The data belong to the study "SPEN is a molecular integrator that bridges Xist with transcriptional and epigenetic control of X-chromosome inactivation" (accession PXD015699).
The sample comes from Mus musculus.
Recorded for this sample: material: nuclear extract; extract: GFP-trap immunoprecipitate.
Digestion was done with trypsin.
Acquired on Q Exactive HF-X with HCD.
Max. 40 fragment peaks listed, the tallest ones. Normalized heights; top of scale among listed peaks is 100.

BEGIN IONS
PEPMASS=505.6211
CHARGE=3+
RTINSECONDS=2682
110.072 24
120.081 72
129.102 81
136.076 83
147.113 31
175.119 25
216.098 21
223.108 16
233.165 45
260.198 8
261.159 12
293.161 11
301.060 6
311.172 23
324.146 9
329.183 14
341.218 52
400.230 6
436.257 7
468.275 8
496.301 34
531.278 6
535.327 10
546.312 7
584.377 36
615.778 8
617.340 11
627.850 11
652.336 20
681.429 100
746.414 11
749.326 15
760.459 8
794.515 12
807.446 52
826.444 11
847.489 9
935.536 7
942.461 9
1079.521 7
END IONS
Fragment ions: 175.119 -> y1 +R; 400.230 -> y4 +GAP; 807.446 -> y9; 935.536 -> y10 +K; 468.275 -> y10++; 627.850 -> y13++ +YGV; 261.159 -> b2 +LF; 233.165 -> a2; 311.172 -> int. GPGV; 120.081 -> imm(F); 136.076 -> imm(Y)
Putative IDs:
1. LFYGVKPGPGVGAPR - 90%
Mods: none
Mass error: +0.6 ppm
Backbone bonds with an ion: 5 of 14
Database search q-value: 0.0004
Source protein: Phostensin (Ppp1r18, Q8BQ30)
Location: 432-446
Organism: Mus musculus
Neutral mass: 1513.841 Da
Stretches of unproven order: L1-F2, Y3-V5, P7-V11, G12-P14